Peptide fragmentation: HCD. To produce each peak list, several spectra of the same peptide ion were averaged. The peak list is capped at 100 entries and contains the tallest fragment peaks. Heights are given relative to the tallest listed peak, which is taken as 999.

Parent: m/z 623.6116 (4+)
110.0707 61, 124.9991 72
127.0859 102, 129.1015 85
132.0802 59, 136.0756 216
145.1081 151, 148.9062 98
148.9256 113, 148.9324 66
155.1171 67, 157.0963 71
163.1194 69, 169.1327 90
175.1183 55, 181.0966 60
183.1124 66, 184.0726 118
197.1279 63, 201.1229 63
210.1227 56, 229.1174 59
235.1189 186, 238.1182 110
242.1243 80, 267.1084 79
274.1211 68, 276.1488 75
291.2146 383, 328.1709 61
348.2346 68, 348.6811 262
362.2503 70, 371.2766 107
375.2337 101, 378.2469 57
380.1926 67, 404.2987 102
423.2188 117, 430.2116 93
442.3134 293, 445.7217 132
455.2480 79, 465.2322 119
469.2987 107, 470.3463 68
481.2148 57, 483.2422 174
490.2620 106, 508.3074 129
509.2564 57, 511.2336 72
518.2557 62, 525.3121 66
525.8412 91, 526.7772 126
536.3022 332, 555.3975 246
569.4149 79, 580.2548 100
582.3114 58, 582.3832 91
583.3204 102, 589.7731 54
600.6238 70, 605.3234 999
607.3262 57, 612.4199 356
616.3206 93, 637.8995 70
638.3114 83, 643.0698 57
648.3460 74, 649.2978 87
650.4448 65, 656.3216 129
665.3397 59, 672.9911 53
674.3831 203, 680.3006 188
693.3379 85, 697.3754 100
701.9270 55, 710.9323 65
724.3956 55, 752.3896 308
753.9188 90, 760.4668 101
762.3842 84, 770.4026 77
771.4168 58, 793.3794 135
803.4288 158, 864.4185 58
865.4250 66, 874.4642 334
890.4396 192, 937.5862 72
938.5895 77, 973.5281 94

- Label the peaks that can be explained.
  {"y1": 291.21, "y3": 650.44, "y6": 937.59, "y6++": 469.30, "y7++": 525.84, "y8++": 582.38, "y10++": 710.93, "y11++": 760.47, "b4": 483.24, "b4++": 242.12, "b5": 582.31, "b6++": 348.68, "b7++": 430.21, "y9-NH3++": 637.90, "y10-H2O++": 701.93, "b3-H2O": 328.17, "b4-H2O": 465.23, "b11-NH3++": 656.32, "a4": 455.25, "int. VNYI": 490.26, "immonium H": 110.07, "immonium Y": 136.08, "cleaved tag": 145.11, "y6 M+1": 938.59}

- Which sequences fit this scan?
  {"[iTRAQ4plex]-GGSHVNYIVEQLLSSLSK[iTRAQ4plex]K[iTRAQ4plex]": "secure"}

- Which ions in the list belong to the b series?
  b4, b5, b6 and b7.